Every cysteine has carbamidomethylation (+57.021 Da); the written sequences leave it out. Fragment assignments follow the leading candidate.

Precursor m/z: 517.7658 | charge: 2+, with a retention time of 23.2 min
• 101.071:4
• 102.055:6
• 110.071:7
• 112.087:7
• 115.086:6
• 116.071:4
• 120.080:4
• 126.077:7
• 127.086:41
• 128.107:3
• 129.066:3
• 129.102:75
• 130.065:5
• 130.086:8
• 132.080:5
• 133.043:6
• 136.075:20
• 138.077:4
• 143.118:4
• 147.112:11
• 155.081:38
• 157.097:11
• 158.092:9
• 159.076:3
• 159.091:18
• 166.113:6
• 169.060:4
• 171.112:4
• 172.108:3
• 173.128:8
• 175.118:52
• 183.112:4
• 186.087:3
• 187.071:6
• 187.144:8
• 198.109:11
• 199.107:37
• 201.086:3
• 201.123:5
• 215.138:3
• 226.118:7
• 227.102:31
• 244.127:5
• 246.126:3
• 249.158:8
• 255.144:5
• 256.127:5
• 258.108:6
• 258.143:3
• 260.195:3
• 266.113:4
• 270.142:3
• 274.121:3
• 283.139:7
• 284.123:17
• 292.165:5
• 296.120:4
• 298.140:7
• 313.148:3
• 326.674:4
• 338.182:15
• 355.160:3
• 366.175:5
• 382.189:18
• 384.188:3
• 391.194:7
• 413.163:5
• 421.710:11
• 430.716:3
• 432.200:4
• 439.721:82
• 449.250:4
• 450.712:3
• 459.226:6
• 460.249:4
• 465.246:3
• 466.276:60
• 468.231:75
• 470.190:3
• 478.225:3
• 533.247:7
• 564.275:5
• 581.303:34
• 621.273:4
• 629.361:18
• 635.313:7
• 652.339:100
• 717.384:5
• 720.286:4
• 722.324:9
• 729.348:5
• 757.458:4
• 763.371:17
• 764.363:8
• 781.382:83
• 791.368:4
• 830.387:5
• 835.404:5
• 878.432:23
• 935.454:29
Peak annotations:
y1	175.118
y2	338.182
y3	466.276
y4	581.303
y5	652.339
y5++	326.674
y6	781.382
y6++	391.194
y7	878.432
y7++	439.721
y8	935.454
y8++	468.231
b2	157.097
y1-NH3	158.092
y3-NH3	449.250
y4-NH3	564.275
y5-NH3	635.313
y6-H2O	763.371
y6-H2O++	382.189
y8-H2O++	459.226
a2	129.102
internal GP-CO	127.086
internal GP	155.081
internal AD-CO	159.076
internal AD	187.071
internal PE-CO	199.107
internal EA	201.086
internal PE	227.102
internal DK	244.127
internal GPE-H2O	266.113
internal GPE	284.123
internal KY	292.165
internal PEA	298.140
internal GPEA	355.160
internal PEAD	413.163
internal ADKY	478.225
Imm-E	102.055
Imm-R-NH3	112.087
Imm-Y	136.075
Call: VGPEADKYR 99%
Mods: none
Formula: C45H71N13O15
Precursor mass error: -2.1 ppm
Share of listed intensity explained: 74%
Backbone bonds with an ion: 8 of 8
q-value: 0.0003
From protein: Fibrinogen gamma chain (FGG, P02679)
Taxon: Homo sapiens
Neutral mass: 1033.517 Da

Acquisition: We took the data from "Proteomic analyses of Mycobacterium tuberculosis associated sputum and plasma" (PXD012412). The study's record names Mycobacterium tuberculosis and Homo sapiens. Sample conditions: material: blood plasma; extract: FASP tryptic digest. Digestion was done with trypsin. Instrument: Q Exactive; fragmentation: HCD.